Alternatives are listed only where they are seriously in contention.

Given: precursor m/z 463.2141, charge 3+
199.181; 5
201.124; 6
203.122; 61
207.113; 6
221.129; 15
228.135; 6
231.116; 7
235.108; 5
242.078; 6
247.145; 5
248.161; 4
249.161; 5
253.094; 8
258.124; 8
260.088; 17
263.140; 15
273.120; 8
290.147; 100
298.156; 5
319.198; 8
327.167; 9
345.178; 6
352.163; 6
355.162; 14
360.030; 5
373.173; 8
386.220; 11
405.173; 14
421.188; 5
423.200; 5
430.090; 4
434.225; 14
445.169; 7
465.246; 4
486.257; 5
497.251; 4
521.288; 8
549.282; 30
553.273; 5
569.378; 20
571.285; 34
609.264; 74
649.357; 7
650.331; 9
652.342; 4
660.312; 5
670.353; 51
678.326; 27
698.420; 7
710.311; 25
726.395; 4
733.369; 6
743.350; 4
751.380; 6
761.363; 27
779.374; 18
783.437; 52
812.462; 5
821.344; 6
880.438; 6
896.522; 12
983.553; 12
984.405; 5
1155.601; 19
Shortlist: {"KWAYETFGDDR": "almost certain"}
Mods: none; Precursor mass error: +0.0 ppm; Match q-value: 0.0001; Taxon: Saccharomyces cerevisiae; Residues the ladder does not order: K1-A3, F7-G8, D10-R11
Matched peaks: 290.147: y2; 609.264: y5; 549.282: b4; 678.326: b5; 761.363: b6-H2O; 710.311: y6; 779.374: b6; 405.173: y3; 386.220: b3; 650.331: a5; 521.288: a4; 273.120: y2-NH3; 445.169: y4-NH3; 821.344: y7-H2O; 751.380: a6; 298.156: b2-NH3; 421.188: internal WAY; 984.405: y8-H2O; 660.312: b5-H2O

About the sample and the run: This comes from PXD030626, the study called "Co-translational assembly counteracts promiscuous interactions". Sample source (organism): Saccharomyces cerevisiae. Conditions of this sample: material: affinity pull-down eluate. The peptides result from digestion with trypsin. The experiment used Orbitrap Fusion Lumos as its mass spectrometer. Processing: isotope clusters collapsed and converted to charge 1; other peaks left as measured.